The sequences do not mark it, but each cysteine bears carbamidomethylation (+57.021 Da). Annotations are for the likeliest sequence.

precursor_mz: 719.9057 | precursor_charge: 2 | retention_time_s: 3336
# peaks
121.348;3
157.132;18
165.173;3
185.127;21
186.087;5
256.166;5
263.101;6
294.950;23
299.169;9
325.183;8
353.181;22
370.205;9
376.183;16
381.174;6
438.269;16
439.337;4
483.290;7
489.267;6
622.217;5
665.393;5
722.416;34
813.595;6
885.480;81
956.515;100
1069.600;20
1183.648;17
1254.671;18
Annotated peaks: 665.39 y5, 722.42 y6 +G, 885.48 y7 +Y, 956.52 y8 +A, 1069.60 y9 +L, 1183.65 y10 +N, 1254.67 y11 +A, 185.13 b2 +AL, 256.17 b3 +A, 370.21 b4 +N, 483.29 b5 +L, 353.18 b4-NH3, 157.13 a2, 186.09 internal-AN, 299.17 internal-LAN
Sequence: ALANLAYGYLTLR 99%
Modified residues: none | Explained intensity: 78% | Protein: Tetratricopeptide repeat protein 23-like (TTC23L, Q6PF05) | Location: 114-126 | Organism: Homo sapiens | Precursor neutral mass: 1437.797 Da | Stretches of unproven order: A1-L2, Y9-R13

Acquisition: The sample comes from Homo sapiens. The proteins were cleaved with trypsin. Fragmentation mode: HCD.